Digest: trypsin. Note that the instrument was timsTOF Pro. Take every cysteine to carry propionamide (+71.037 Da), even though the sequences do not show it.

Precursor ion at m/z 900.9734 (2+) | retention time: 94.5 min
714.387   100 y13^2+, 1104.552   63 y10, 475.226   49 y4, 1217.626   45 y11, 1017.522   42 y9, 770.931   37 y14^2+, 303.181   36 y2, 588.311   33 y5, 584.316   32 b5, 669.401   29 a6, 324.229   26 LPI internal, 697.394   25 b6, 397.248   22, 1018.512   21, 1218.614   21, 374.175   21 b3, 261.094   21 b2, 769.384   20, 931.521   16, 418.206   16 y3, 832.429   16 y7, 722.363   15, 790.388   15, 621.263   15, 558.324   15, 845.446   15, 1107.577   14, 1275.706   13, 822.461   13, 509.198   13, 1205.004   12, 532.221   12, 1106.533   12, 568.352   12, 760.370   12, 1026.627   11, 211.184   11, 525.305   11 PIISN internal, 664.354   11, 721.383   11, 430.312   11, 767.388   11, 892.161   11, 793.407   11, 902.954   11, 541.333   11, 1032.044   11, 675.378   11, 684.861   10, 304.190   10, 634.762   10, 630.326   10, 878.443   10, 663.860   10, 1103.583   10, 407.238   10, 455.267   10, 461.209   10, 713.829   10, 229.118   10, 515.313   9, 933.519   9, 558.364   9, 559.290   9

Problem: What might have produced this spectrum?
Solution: {"MELPIISNAMLIGDQR": "99%"}

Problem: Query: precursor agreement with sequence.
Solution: Calc. m/z 900.9710, error +2.7 ppm.

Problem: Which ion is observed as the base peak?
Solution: That peak, m/z 714.387, is y13^2+: the last 13 residues (PIISNAMLIGDQR), charge 2+.

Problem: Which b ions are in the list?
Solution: b2, b3, b5 and b6.